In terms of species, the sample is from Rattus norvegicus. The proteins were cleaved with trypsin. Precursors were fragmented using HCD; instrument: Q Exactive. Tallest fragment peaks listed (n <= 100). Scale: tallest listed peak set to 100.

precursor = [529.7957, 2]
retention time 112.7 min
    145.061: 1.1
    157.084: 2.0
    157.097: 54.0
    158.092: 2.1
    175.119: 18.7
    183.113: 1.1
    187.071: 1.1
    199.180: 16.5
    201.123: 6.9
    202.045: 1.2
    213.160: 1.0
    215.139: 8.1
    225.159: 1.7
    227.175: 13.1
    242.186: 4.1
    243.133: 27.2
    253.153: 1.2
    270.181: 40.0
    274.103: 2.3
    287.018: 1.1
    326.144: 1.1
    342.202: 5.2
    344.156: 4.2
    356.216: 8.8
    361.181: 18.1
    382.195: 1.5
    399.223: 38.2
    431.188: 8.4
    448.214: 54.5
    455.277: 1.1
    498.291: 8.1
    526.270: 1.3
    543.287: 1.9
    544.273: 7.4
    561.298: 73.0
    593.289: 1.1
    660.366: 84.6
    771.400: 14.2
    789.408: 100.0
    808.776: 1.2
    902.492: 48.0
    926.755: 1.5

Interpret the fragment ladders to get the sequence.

Precursor m/z 529.7957, charge 2+, neutral mass 1057.577 Da.

y ladder, read from the C-terminal end, beginning with water plus a proton (19.018):
y1 175.119: +156.101 = R
y? 361.181: +186.062 = perhaps W, or A + D, or E + G (order unknown)
y? 448.214: +87.033 = S
y? 561.298: +113.084 = L/I
y? 660.366: +99.068 = V
y? 789.408: +129.042 = E
y? 902.492: +113.084 = L/I
Last y -> MH+ (whole peptide): 156.09 = perhaps R, or G + V (order unknown)

b series, read from the N-terminus, starting from a proton (1.007):
b? 157.097: +156.090 = perhaps R, or G + V (order unknown)
b? 270.181: +113.084 = L/I
b? 399.223: +129.042 = E
b? 498.291: +99.068 = V

These steps get as far as <156.090>LEVLS<186.062>R, leaving the gaps open. L is written for L/I.

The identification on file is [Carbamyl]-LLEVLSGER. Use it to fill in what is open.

[Carbamyl]-L accounts for the 156.090 gap (calc. 156.090).
GE accounts for the 186.062 gap (calc. 186.064).
Peptide mass: 1057.577 Da (calculated).

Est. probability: 0.85
Assignments: 789.41 [y7]; 660.37 [y6]; 561.30 [y5]; 448.21 [y4]; 157.10 [b1]; 902.49 [y8]; 270.18 [b2]; 399.22 [b3]; 243.13 [internal LE]; 175.12 [y1]; 361.18 [y3]; 771.40 [y7-H2O]; 431.19 [y4-NH3]; 498.29 [b4]; 215.14 [internal LE-CO]; 544.27 [y5-NH3]; 201.12 [internal LS]; 342.20 [internal LEV]; 344.16 [y3-NH3]; 242.19 [a2]; 274.10 [internal SGE]; 158.09 [y1-NH3]; 543.29 [y5-H2O]; 187.07 [internal GE]; 145.06 [internal SG]; 183.11 [internal LS-H2O]; 213.16 [internal VL]